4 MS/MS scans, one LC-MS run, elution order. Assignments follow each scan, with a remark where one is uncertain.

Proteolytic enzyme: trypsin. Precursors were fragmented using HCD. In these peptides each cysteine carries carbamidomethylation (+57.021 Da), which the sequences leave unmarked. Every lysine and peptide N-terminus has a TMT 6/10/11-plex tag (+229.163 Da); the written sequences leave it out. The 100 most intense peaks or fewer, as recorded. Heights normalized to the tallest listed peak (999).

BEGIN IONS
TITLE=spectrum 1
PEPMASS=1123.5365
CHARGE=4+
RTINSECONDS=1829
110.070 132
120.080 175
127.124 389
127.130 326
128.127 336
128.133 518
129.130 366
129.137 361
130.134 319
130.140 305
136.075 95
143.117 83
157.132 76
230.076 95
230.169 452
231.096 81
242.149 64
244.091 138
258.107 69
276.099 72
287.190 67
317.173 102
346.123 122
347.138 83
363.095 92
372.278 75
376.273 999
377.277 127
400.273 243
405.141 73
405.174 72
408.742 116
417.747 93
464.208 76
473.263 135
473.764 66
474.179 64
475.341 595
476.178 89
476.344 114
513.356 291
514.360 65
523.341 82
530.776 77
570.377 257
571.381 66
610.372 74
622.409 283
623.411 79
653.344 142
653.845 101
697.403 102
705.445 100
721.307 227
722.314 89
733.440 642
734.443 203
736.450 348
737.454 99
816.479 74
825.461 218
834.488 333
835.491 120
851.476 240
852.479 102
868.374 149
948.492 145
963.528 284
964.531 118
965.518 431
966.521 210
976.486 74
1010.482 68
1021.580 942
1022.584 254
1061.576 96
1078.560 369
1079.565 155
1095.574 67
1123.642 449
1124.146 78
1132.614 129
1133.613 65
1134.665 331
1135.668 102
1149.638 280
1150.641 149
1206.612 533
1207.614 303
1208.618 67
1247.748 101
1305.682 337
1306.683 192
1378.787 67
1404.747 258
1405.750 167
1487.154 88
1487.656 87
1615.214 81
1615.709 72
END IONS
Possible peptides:
* GILGYTEDQVVSCDFNSN[Ammonia-loss]SHSSTFDAGAGIALNDNFVK (speculative)
* GILGYTEDQVVSCDFN[Ammonia-loss]SNSHSSTFDAGAGIALNDNFVK (speculative)
Labelled peaks for the first candidate: H immonium at 110.070, F immonium at 120.080, reporter at 127.124, reporter at 127.130, reporter at 128.127, reporter at 128.133, reporter at 129.130, reporter at 129.137, reporter at 130.134, reporter at 130.140, Y immonium at 136.075, int. ND at 230.076, cleaved tag at 230.169, int. TE at 231.096, int. AGI at 242.149, int. DQ at 244.091, b1 at 287.190, int. TED at 346.123, int. VSC at 347.138, int. SCD at 363.095, a2 at 372.278, y1 at 376.273, y1 13C at 377.277, b2 at 400.273, int. TEDQ at 474.179, y2 at 475.341, y2 13C at 476.344, b3 at 513.356, b3 13C at 514.360, b4 at 570.377, b4 13C at 571.381, y3 at 622.409, y3 13C at 623.411, a5 at 705.445, b5 at 733.440, b5 13C at 734.443, y4 at 736.450, y4 13C at 737.454, b6-H2O at 816.479, b6 at 834.488, b6 13C at 835.491, y5 at 851.476, y5 13C at 852.479, y6-NH3 at 948.492, b7 at 963.528, b7 13C at 964.531, y6 at 965.518, y6 13C at 966.521, y7-NH3 at 1061.576, b8 at 1078.560, b8 13C at 1079.565, y8-NH3 at 1132.614, y8-NH3 13C at 1133.613, y8 at 1149.638, y8 13C at 1150.641, b9 at 1206.612, b9 13C at 1207.614, b9 13C2 at 1208.618, b10 at 1305.682, b10 13C at 1306.683, b11 at 1404.747, b11 13C at 1405.750, b29++ at 1615.214, b29++ 13C at 1615.709

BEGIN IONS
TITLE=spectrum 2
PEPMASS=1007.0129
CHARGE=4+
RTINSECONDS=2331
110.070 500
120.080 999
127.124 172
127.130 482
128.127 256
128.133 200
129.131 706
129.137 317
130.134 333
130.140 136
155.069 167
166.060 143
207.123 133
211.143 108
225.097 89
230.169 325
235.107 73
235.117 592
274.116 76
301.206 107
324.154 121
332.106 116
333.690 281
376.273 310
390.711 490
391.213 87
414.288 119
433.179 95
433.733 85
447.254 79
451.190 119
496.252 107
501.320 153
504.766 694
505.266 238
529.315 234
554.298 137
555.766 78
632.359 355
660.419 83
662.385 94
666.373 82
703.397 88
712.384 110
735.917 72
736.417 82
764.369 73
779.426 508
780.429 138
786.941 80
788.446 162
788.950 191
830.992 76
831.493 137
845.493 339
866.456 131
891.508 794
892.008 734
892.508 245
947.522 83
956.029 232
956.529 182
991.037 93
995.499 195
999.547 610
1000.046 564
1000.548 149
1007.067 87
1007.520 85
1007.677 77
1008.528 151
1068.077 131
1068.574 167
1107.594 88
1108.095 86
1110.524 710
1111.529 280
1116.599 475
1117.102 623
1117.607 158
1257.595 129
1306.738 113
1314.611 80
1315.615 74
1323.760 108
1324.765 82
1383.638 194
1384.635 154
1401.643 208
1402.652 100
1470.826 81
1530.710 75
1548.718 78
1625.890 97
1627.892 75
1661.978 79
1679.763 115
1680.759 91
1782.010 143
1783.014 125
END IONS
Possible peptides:
* ALSMFSEDFGSFMLPHSEPLTFPARPGGQGNIK at M+1 (firm)
Share of listed intensity explained: 78%
Labelled peaks: H immonium at 110.070, F immonium at 120.080, reporter at 127.124, reporter at 127.130, reporter at 128.127, reporter at 128.133, reporter at 129.131, reporter at 129.137, reporter at 130.134, reporter at 130.140, int. PH-CO at 207.123, int. LP at 211.143, int. HS at 225.097, cleaved tag at 230.169, int. FS at 235.107, int. PH at 235.117, b1 at 301.206, int. SED at 332.106, y1 at 376.273, b2 at 414.288, int. PHSE at 451.190, b3 at 501.320, b4 at 632.359, y4 at 660.419, y11++ at 662.385, y18+++ at 712.384, y12++ at 735.917, y12++ 13C at 736.417, b5 at 779.426, b5 13C at 780.429, y6 at 845.493, b6 at 866.456, y15++ at 891.508, y15++ 13C at 892.008, y15++ 13C2 at 892.508, y16-NH3++ at 947.522, y16++ at 956.029, y16++ 13C at 956.529, y17-NH3++ at 991.037, b7 at 995.499, y17++ at 999.547, y17++ 13C at 1000.046, y17++ 13C2 at 1000.548, y18++ at 1068.077, y18++ 13C at 1068.574, y19-H2O++ at 1107.594, y19-H2O++ 13C at 1108.095, b8 at 1110.524, b8 13C at 1111.529, y19++ at 1116.599, y19++ 13C at 1117.102, y19++ 13C2 at 1117.607, b9 at 1257.595, y11-NH3 at 1306.738, b10 at 1314.611, b10 13C at 1315.615, y11 at 1323.760, y11 13C at 1324.765, b11-H2O at 1383.638, b11-H2O 13C at 1384.635, b11 at 1401.643, b11 13C at 1402.652, y12 at 1470.826, b12-H2O at 1530.710, b12 at 1548.718, b13 at 1679.763, b13 13C at 1680.759, y15 at 1782.010, y15 13C at 1783.014

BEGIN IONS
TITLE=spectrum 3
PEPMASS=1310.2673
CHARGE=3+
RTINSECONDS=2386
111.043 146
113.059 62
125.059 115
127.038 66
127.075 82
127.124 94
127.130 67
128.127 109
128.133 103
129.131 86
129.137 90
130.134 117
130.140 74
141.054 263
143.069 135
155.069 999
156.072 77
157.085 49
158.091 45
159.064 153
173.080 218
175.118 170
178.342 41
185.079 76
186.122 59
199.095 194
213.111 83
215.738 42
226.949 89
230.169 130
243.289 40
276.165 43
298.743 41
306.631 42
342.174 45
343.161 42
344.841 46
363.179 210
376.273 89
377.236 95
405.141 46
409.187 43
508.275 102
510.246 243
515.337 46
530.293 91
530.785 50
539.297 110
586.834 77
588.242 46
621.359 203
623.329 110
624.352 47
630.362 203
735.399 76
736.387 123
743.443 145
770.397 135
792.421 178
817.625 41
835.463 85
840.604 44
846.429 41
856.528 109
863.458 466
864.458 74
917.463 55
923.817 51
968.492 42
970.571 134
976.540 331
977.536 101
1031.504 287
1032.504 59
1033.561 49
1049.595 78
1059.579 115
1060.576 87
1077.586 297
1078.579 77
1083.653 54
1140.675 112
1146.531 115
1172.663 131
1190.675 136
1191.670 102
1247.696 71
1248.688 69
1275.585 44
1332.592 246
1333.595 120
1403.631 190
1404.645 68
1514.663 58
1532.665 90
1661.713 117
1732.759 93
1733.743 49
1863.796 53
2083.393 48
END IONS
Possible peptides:
* FMLNGALTIGTMDGANVEMAEEAGEDNFFIFGMR at M+1 (tentative)
* FMLNGALTIGTMDGAN[Deamidated]VEMAEEAGEDNFFIFGMR (tentative)
Labelled peaks for the first candidate: reporter at 127.124, reporter at 127.130, reporter at 128.127, reporter at 128.133, reporter at 129.131, reporter at 129.137, reporter at 130.134, reporter at 130.140, y1-NH3 at 158.091, y1 at 175.118, cleaved tag at 230.169, int. GANV at 342.174, int. NVE at 343.161, y3 at 363.179, b1 at 377.236, int. GTMD at 405.141, int. NFF at 409.187, b2 at 508.275, y4 at 510.246, b3 at 621.359, y5 at 623.329, b4 at 735.399, y6 at 770.397, b5 at 792.421, a6 at 835.463, b6-NH3 at 846.429, b6 at 863.458, b6 13C at 864.458, y7 at 917.463, b7 at 976.540, b7 13C at 977.536, y8 at 1031.504, y8 13C at 1032.504, a8 at 1049.595, b8-H2O at 1059.579, b8-H2O 13C at 1060.576, b8 at 1077.586, y9 at 1146.531, b9-H2O at 1172.663, b9 at 1190.675, b9 13C at 1191.670, b10 at 1247.696, y10 at 1275.585, y11 at 1332.592, y11 13C at 1333.595, y12 at 1403.631, y12 13C at 1404.645, y13-H2O at 1514.663, y13 at 1532.665, y14 at 1661.713, y15 at 1732.759, y16 at 1863.796

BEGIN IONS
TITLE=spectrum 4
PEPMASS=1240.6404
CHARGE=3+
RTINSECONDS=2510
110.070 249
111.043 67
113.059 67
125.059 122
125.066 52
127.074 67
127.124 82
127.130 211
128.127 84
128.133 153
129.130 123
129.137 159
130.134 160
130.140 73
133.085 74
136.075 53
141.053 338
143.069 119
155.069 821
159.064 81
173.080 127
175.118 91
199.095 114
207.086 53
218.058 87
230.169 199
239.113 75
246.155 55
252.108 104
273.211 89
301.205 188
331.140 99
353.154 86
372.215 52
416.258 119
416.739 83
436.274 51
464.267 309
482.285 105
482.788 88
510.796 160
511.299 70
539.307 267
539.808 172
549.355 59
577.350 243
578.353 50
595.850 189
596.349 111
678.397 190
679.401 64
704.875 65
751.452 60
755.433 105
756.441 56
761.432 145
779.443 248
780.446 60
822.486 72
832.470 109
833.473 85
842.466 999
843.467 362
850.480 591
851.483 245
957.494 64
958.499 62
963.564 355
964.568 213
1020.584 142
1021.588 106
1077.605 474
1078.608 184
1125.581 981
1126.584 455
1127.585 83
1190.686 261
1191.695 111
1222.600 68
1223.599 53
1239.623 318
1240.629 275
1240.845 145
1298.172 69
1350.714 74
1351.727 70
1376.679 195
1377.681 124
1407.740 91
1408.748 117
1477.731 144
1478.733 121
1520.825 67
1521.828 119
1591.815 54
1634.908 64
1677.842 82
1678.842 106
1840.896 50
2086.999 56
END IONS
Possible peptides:
* AYITTALGGLCGLISSAYSITHNPADSPLEAVAR at M+1 (firm)
Share of listed intensity explained: 72%
Labelled peaks: H immonium at 110.070, reporter at 127.124, reporter at 127.130, reporter at 128.127, reporter at 128.133, reporter at 129.130, reporter at 129.137, reporter at 130.134, reporter at 130.140, Y immonium at 136.075, y1 at 175.118, int. CG at 218.058, cleaved tag at 230.169, int. TH at 239.113, y2 at 246.155, int. HN at 252.108, a1 at 273.211, b1 at 301.205, int. GLC at 331.140, int. THN at 353.154, y4 at 416.258, a2 at 436.274, b2 at 464.267, a3 at 549.355, b3 at 577.350, b3 13C at 578.353, b4 at 678.397, b4 13C at 679.401, a5 at 751.452, y7 at 755.433, y7 13C at 756.441, b5-H2O at 761.432, b5 at 779.443, b5 13C at 780.446, a6 at 822.486, b6-H2O at 832.470, b6-H2O 13C at 833.473, y8 at 842.466, y8 13C at 843.467, b6 at 850.480, b6 13C at 851.483, y9 at 957.494, y9 13C at 958.499, b7 at 963.564, b7 13C at 964.568, b8 at 1020.584, b8 13C at 1021.588, b9 at 1077.605, b9 13C at 1078.608, y11 at 1125.581, y11 13C at 1126.584, y11 13C2 at 1127.585, b10 at 1190.686, b10 13C at 1191.695, y12-NH3 at 1222.600, y12-NH3 13C at 1223.599, b11 at 1350.714, b11 13C at 1351.727, y13 at 1376.679, y13 13C at 1377.681, b12 at 1407.740, b12 13C at 1408.748, y14 at 1477.731, y14 13C at 1478.733, b13 at 1520.825, b13 13C at 1521.828, y16 at 1677.842, b31-H2O++ at 1678.842, y17 at 1840.896